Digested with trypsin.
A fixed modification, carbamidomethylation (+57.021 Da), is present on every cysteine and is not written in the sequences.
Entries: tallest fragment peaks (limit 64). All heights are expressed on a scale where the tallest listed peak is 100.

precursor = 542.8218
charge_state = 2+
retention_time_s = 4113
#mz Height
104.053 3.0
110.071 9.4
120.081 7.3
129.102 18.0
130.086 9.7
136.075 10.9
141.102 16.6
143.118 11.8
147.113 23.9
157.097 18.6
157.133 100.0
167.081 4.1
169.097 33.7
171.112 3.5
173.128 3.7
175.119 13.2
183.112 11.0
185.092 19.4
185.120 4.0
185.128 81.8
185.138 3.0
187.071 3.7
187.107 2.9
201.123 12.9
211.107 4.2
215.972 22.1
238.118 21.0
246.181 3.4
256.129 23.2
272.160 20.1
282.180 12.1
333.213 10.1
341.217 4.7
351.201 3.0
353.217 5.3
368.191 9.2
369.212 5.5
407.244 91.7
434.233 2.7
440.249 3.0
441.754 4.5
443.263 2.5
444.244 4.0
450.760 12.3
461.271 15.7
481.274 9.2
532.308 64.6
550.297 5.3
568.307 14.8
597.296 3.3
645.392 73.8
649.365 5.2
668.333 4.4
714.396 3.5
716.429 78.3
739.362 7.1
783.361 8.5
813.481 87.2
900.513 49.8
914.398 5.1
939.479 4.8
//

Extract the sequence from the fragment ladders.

With m/z 542.8218 and charge 2+, the precursor has a neutral mass of 1083.629 Da.

y series, C-terminal end first, starting from the mass of water plus a proton (19.018):
y1 147.113: +128.095 = K
y2 246.181: +99.068 = V
y3 333.213: +87.032 = S
y4 461.271: +128.058 = Q
y5 532.308: +71.037 = A
y6 645.392: +113.084 = L/I
y7 716.429: +71.037 = A
y8 813.481: +97.052 = P
y9 900.513: +87.032 = S
Between the last y ion and the whole peptide (MH+): 184.12 = a gap (could be A + L/I, in either order)

b ions, from the N-terminus, starting at a proton (1.007):
b2 185.128: +184.121 = a gap (could be A + L/I, in either order)
b3 272.160: +87.032 = S
b4 369.212: +97.052 = P
b5 440.249: +71.037 = A

So far the sequence reads (184.121 Da)SPALAQSVK, with masses in place of the unread parts. Leu and Ile weigh the same, so both are written L.

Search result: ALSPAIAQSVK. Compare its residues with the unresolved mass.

AL accounts for the 184.121 gap (calc. 184.121).
The whole peptide comes to 1083.629 Da, against 1083.629 measured.

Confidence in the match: 99%
Fragment ions: 157.133 a2, 407.244 y8^2, 813.481 y8, 185.128 b2, 716.429 y7, 645.392 y6, 532.308 y5, 900.513 y9, 169.097 internal PA, 147.113 y1, 256.129 internal SPA, 238.118 internal SPA-H2O, 272.160 b3, 185.092 internal SP, 157.097 internal SP-CO, 129.102 y1-H2O, 141.102 internal PA-CO, 461.271 y4, 568.307 internal PAIAQS, 201.123 internal LS, 450.760 y9^2, 282.180 internal PAI, 183.112 internal LS-H2O, 333.213 y3, 130.086 y1-NH3, 481.274 internal PAIAQ, 369.212 b4, 353.217 internal PAIA, 341.217 a4, 441.754 y9-H2O^2, 167.081 internal SP-H2O, 444.244 y4-NH3, 173.128 internal LS-CO, 246.181 y2, 351.201 b4-H2O, 440.249 b5, 187.107 internal SV, 443.263 y4-H2O